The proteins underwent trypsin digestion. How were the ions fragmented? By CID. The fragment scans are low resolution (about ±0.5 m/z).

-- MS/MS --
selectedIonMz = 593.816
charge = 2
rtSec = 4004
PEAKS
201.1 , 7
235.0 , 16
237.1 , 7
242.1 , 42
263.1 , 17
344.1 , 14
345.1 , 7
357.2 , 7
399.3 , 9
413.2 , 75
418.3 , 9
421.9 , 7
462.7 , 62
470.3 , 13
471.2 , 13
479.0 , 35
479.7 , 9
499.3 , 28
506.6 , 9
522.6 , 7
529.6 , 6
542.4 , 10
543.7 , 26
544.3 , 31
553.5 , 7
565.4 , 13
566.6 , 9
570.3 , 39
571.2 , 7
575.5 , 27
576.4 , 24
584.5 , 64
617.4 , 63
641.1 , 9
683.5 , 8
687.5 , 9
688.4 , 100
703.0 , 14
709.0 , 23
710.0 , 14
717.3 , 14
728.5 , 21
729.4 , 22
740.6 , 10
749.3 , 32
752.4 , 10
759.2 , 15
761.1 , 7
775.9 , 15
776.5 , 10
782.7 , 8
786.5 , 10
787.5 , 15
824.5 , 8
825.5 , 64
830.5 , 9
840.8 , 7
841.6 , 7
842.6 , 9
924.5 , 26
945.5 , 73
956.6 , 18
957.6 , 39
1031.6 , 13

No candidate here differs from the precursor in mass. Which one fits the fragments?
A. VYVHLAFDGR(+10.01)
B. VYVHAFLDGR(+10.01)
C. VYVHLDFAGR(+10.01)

B
Per candidate, the matched b and y ions number 15 for A, 17 for B and 12 for C.

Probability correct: 0.99
Peaks accounted for:
688.4	y6
413.2	y7^2
945.5	b8
584.5	prec-18^2
825.5	y7
617.4	y5
462.7	y8^2
242.1	y2
570.3	b5
544.3	y9^2
499.3	b4
924.5	y8
263.1	b2
717.3	b6
470.3	y4
542.4	a5
830.5	b7
571.2	b5 13C
357.2	y3